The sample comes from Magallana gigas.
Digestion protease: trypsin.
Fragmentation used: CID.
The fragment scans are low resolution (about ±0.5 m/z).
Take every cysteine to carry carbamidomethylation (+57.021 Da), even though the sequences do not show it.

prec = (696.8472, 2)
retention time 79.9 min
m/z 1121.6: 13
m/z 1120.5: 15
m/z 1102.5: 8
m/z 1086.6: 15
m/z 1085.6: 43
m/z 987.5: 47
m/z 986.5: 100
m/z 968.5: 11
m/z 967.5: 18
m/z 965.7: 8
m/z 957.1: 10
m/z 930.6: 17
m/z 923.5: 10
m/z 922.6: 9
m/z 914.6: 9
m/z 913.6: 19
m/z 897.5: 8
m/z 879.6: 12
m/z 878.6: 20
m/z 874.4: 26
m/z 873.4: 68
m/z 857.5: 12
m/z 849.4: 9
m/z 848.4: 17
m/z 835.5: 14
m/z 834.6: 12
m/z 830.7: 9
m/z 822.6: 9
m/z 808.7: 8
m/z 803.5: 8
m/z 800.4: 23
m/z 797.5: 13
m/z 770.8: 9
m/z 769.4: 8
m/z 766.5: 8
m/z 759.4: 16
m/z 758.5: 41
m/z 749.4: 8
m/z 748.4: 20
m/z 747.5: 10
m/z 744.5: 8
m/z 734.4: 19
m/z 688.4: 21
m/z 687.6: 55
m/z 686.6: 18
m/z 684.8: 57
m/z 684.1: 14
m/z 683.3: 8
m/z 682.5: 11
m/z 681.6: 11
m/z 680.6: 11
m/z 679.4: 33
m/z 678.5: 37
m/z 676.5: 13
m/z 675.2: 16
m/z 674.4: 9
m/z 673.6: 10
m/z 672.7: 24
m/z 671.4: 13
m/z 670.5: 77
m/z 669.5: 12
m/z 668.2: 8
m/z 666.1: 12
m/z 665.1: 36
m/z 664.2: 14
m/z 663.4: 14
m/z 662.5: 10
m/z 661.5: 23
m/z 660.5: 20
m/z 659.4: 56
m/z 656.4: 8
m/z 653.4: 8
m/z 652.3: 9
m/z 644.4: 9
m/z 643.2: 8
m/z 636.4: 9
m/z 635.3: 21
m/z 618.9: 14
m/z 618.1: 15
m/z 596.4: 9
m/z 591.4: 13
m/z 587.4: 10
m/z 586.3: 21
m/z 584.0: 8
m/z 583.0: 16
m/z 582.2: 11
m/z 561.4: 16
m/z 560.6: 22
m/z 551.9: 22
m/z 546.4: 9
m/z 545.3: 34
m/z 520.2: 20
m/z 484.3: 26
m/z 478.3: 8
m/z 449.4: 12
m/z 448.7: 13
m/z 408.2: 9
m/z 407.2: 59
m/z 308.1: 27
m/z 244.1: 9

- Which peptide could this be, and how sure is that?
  {"M[Oxidation]CVLDVNPTSLK": 0.99}

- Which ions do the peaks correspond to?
  308.1 is b2; 407.2 is b3; 408.2 is b3 13C; 520.2 is b4; 545.3 is y5; 546.4 is y5 13C; 635.3 is b5; 636.4 is b5 13C; 659.4 is y6; 660.5 is y6 13C; 687.6 is p-H2O++; 734.4 is b6; 758.5 is y7; 759.4 is y7 13C; 848.4 is b7; 849.4 is b7 13C; 873.4 is y8; 874.4 is y8 13C; 986.5 is y9; 987.5 is y9 13C; 1085.6 is y10; 1086.6 is y10 13C

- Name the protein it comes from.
  MAGUK p55 subfamily member 2 (CGI_10022462, K1R4J0), residues 768 to 779; it is shared, with other genes numbering 3.

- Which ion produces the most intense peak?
  m/z 986.5 corresponds to y9, i.e. the last 9 residues (LDVNPTSLK), charge 1+.